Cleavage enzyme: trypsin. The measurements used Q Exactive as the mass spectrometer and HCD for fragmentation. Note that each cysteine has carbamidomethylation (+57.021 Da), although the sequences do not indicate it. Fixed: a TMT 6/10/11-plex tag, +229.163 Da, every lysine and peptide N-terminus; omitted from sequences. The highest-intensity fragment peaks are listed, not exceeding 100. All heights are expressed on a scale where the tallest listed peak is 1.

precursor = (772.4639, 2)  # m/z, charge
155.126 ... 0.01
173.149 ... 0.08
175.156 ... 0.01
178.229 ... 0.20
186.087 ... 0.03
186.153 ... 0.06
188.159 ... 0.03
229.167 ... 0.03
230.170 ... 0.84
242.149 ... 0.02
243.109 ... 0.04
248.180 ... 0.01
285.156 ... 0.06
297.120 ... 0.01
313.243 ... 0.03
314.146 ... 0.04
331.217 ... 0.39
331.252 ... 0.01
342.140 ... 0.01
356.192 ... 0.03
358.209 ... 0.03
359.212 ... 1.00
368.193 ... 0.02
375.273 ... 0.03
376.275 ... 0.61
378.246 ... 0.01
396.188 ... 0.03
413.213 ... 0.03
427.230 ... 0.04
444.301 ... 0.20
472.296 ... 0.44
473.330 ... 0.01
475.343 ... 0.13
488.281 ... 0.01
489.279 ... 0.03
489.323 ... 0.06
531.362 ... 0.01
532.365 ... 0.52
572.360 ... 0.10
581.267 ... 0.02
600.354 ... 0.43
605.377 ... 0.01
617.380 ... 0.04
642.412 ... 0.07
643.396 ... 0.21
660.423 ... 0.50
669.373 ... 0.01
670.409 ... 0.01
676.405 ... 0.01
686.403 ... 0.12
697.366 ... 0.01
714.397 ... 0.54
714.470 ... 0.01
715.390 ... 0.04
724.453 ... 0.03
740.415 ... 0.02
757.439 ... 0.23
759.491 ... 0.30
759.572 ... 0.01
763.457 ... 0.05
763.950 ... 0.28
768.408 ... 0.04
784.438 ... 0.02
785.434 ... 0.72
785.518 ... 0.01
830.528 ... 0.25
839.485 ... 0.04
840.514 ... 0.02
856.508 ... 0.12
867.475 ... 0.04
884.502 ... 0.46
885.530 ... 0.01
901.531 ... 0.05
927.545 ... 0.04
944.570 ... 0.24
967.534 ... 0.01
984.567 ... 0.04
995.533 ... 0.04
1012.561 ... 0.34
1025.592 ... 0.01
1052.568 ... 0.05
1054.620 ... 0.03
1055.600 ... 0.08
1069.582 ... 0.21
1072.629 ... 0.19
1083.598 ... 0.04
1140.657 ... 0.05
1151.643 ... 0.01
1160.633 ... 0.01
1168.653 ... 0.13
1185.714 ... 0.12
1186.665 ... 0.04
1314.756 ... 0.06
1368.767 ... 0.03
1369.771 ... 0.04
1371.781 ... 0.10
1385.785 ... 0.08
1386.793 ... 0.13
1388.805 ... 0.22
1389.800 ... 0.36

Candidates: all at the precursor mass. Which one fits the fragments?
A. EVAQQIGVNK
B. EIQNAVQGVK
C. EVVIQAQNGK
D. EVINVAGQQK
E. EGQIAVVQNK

Option B, EIQNAVQGVK. The b and y ions that match come to 7 for A, 18 for B, 4 for C, 4 for D and 5 for E.

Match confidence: confident, 99%
Matched peaks: 186.09 [internal NA] | 230.17 [intact tag] | 242.15 [internal IQ] | 243.11 [internal QN] | 285.16 [internal NAV] | 314.15 [internal QNA] | 331.22 [a(1)] | 356.19 [internal IQN] | 359.21 [b(1)] | 376.28 [y(1)] | 413.21 [internal QNAV] | 427.23 [internal IQNA] | 444.30 [a(2)] | 472.30 [b(2)] | 475.34 [y(2)] | 532.37 [y(3)] | 572.36 [a(3)] | 600.35 [b(3)] | 642.41 [y(4)-18] | 643.40 [y(4)-17] | 660.42 [y(4)] | 686.40 [a(4)] | 697.37 [b(4)-17] | 714.40 [b(4)] | 757.44 [a(5)] | 759.49 [y(5)] | 763.46 [prec-18^2] | 763.95 [prec-17^2] | 768.41 [b(5)-17] | 785.43 [b(5)] | 830.53 [y(6)] | 856.51 [a(6)] | 867.48 [b(6)-17] | 884.50 [b(6)] | 927.55 [y(7)-17] | 944.57 [y(7)] | 984.57 [a(7)] | 995.53 [b(7)-17] | 1012.56 [b(7)] | 1055.60 [y(8)-17] | 1069.58 [b(8)] | 1072.63 [y(8)] | 1140.66 [a(9)] | 1168.65 [b(9)] | 1185.71 [y(9)]